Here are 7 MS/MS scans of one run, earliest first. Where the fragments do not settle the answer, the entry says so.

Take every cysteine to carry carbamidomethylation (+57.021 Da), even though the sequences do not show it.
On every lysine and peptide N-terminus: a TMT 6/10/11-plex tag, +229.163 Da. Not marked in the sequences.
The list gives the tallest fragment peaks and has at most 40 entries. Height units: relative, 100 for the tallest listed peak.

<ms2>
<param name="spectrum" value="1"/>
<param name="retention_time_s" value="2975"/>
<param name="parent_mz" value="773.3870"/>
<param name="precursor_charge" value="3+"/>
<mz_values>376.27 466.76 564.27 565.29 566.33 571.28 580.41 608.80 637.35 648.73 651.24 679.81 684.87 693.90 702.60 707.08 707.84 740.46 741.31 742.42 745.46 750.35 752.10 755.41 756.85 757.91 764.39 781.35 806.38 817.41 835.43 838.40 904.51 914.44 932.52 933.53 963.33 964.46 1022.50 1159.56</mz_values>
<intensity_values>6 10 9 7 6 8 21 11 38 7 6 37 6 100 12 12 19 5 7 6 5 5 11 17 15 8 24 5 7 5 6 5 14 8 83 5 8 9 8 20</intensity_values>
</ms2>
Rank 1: YVCEGPSHGGLPGAS(+27.99)SEK [tentative, 45%]; alternatively YVCEGPSHGGLPGASS(+27.99)EK [tentative, 40%]
Precursor neutral mass: 2317.139 Da
Annotation for the first candidate: 376.27 [y1]; 466.76 [y7^2]; 571.28 [y10-18^2 or b8-18^2]; 580.41 [y10^2 or b8^2]; 608.80 [b9^2]; 637.35 [b10^2]; 648.73 [y11^2]; 684.87 [b11-18^2]; 693.90 [b11^2]; 764.39 [b4-17]; 781.35 [b4]; 806.38 [b14^2]; 817.41 [y6-18]; 835.43 [y6]; 838.40 [b5]; 932.52 [y7]; 933.53 [y7 iso1]; 1022.50 [b7]; 1159.56 [b8 or y10]

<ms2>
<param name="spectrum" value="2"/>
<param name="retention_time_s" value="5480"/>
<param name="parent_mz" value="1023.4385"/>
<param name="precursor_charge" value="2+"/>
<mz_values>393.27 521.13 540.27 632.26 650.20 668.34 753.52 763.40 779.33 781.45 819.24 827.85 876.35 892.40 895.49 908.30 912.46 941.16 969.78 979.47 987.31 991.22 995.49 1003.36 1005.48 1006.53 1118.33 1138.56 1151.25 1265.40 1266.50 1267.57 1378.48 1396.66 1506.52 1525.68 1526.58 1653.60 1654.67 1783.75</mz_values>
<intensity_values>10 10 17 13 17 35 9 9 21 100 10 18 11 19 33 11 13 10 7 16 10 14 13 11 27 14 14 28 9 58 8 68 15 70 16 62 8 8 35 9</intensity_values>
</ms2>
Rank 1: YFQINQDEEEEEDE [confident, 99%]
PTMs: only the fixed ones
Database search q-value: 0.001
Precursor neutral mass: 2044.862 Da
Annotation: 393.27 [b1]; 521.13 [y4]; 540.27 [b2]; 632.26 [y5-18]; 650.20 [y5]; 668.34 [b3]; 753.52 [a4]; 763.40 [b4-18]; 779.33 [y6]; 781.45 [b4]; 895.49 [b5]; 908.30 [y7]; 995.49 [a6]; 1005.48 [b6-18]; 1138.56 [b7]; 1151.25 [y9]; 1265.40 [y10]; 1266.50 [y10 iso1]; 1267.57 [b8]; 1378.48 [y11]; 1396.66 [b9]; 1506.52 [y12]; 1525.68 [b10]; 1526.58 [b10 iso1]; 1653.60 [y13]; 1654.67 [b11]; 1783.75 [b12]

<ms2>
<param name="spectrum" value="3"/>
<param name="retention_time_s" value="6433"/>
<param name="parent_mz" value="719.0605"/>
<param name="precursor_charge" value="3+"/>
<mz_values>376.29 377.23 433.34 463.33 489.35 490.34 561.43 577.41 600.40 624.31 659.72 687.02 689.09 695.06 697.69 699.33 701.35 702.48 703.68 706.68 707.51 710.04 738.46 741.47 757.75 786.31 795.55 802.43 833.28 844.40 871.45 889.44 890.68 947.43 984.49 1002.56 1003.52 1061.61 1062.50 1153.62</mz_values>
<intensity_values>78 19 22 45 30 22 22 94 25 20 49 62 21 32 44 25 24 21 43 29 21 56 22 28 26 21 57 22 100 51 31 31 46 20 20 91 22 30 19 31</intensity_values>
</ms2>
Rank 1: ETNLDSLPLVDT(+27.99)HSK [leaning, 70%]
Precursor neutral mass: 2154.160 Da
Annotation: 376.29 [y1]; 377.23 [y1 iso1]; 463.33 [y2]; 577.41 [y8^2]; 600.40 [y3]; 802.43 [b5]; 844.40 [y5]; 871.45 [b6-18]; 889.44 [b6]; 890.68 [b14^2]; 984.49 [b7-18]; 1002.56 [b7]; 1003.52 [b7 iso1]; 1153.62 [y8]

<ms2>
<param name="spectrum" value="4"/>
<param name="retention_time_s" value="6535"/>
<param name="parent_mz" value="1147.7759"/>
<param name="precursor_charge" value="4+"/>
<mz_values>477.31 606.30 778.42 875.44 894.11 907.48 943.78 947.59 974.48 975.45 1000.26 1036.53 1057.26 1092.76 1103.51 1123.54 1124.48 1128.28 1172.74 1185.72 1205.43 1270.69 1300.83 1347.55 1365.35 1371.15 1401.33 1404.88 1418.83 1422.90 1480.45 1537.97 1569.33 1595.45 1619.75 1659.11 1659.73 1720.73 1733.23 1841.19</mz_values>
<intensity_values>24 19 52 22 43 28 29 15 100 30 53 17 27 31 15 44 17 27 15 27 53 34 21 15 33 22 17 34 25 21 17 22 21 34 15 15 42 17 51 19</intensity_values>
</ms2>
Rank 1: VESSENVPSPTHPPVVINAADDDEDDDDQFSEEGDETK selected as M+1 [fairly confident, 95%]
PTMs: only the fixed ones
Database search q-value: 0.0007
Precursor neutral mass: 4587.074 Da (M+1 peak)
Annotation: 477.31 [y2]; 606.30 [y3]; 778.42 [y5]; 875.44 [b6]; 894.11 [b15^2]; 907.48 [y6]; 943.78 [b16^2]; 974.48 [b7]; 975.45 [b7 iso1]; 1000.26 [b17^2]; 1036.53 [y7]; 1057.26 [b18^2]; 1092.76 [b19^2]; 1123.54 [y8]; 1124.48 [y8 iso1]; 1128.28 [b20^2]; 1185.72 [b21^2]; 1205.43 [y31^3]; 1270.69 [y9]; 1300.83 [b23^2]; 1365.35 [b24^2]; 1401.33 [y23^2]; 1422.90 [b25^2]; 1480.45 [b26^2]; 1537.97 [b27^2]; 1595.45 [b28^2]; 1659.73 [b29^2]; 1733.23 [b30^2]; 1841.19 [b32^2]

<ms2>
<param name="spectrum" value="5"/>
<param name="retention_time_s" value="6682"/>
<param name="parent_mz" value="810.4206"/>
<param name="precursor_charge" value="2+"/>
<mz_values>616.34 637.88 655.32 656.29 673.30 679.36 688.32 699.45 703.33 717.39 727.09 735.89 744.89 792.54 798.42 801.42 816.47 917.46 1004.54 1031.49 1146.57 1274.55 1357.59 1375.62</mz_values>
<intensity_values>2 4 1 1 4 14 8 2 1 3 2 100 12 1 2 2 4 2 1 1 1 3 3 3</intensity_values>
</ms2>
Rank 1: DGDVTVTNDGATIL [fairly confident, 90%]
PTMs: only the fixed ones
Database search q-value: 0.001
Precursor neutral mass: 1618.827 Da
Annotation: 616.34 [b4]; 717.39 [b5]; 798.42 [b6-18]; 801.42 [precursor-18^2]; 816.47 [b6]; 917.46 [b7]; 1031.49 [b8]; 1146.57 [b9]; 1274.55 [b11]; 1357.59 [b12-18]; 1375.62 [b12]

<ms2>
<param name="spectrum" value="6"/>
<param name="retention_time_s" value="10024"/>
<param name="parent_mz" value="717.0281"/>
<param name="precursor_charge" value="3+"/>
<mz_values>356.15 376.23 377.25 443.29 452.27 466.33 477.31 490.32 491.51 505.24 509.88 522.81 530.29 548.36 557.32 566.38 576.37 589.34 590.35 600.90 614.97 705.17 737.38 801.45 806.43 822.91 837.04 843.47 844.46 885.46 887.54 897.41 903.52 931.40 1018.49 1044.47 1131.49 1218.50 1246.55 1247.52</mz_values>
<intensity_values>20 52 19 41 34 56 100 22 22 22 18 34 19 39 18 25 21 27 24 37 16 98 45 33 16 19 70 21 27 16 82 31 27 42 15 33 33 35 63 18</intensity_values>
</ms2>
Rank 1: GFGFVCFSS(+27.99)PEEATK [fairly confident, 85%]
PTMs: formylation on S9
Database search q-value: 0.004
Precursor neutral mass: 2148.062 Da
Annotation: 376.23 [y1]; 452.27 [y6^2]; 477.31 [y2]; 509.88 [y7^2]; 522.81 [b7^2]; 530.29 [y3-18]; 548.36 [y3]; 557.32 [b8-18^2]; 566.38 [b8^2]; 614.97 [b9-18^2]; 737.38 [b5]; 801.45 [b12^2]; 806.43 [y5]; 837.04 [b13^2]; 885.46 [y6-18]; 887.54 [b14^2]; 897.41 [b6]; 903.52 [y6]; 1018.49 [y7]; 1044.47 [b7]; 1131.49 [b8]; 1246.55 [b9]; 1247.52 [b9 iso1]

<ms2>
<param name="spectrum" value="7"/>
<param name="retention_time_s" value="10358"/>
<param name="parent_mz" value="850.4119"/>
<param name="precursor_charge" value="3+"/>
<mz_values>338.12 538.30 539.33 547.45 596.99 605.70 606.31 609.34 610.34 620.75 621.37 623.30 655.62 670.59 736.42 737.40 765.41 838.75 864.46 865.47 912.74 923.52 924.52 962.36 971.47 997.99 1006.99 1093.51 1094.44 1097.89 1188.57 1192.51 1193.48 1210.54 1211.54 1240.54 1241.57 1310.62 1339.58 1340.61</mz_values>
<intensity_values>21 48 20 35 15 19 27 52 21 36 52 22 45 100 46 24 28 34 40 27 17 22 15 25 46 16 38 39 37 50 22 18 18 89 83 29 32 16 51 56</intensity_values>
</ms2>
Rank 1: DFMIQGGDFVN(+0.98)GDGTGVASIYR [leaning, 80%]
Precursor neutral mass: 2548.214 Da
Annotation: 338.12 [y2]; 538.30 [y4]; 539.33 [y4 iso1]; 596.99 [y12-18^2]; 605.70 [y12^2]; 609.34 [y5]; 610.34 [y5 iso1]; 623.30 [b3]; 655.62 [y13^2]; 736.42 [b4]; 737.40 [b4 iso1]; 765.41 [y7]; 864.46 [b5]; 865.47 [b5 iso1]; 923.52 [y9]; 924.52 [y9 iso1]; 1093.51 [b8]; 1192.51 [y12-18]; 1193.48 [y12-18 iso1]; 1210.54 [y12]; 1211.54 [y12 iso1]; 1240.54 [b9]; 1339.58 [b10]

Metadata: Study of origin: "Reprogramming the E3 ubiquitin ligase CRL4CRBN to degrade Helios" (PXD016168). The biological material was derived from Homo sapiens. Conditions of this sample: run type: fraction series; strain: Jurkat; material: cells; health: T-cell acute lymphoblastic leukemia cell line; time: 4 hours; tmt channels: vehicle (DMSO) x3, ALV1 1 µM, ALV2 1 µM; fraction: 2. The proteins were cleaved with trypsin. Peptides were fragmented with CID and the spectra were recorded on Orbitrap Fusion Lumos. Fragment masses are of low resolution, good to about 0.5 m/z.